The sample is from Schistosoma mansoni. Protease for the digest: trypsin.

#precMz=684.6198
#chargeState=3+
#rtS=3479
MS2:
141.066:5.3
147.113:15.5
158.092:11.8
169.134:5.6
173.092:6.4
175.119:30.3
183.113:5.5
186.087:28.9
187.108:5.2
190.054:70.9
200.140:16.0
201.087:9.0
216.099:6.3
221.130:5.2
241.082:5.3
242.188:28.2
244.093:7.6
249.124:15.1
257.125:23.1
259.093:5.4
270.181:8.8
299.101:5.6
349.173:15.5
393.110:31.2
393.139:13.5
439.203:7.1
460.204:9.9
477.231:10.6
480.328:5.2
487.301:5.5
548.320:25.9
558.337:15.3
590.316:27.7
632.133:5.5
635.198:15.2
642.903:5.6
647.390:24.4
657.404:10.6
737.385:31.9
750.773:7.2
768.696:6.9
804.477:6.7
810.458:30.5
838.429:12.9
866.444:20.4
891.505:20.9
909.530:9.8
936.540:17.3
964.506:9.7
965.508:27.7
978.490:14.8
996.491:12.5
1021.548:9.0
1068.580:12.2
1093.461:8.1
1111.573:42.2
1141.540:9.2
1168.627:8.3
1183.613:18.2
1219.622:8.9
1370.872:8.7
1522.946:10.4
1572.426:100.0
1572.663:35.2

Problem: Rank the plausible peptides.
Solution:
* (ac)-M(ox)DSNEEEYGTTFLQSDK - 99%

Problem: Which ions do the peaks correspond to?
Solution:
y1: 147.113
y3: 349.173
y4: 477.231
y5: 590.316
y6: 737.385
y7: 838.429
y9: 996.491
b1: 190.054
b5: 635.198
y4-NH3: 460.204
y9-H2O: 978.490
b2-CH4SO: 241.082

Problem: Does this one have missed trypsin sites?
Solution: The peptide contains none.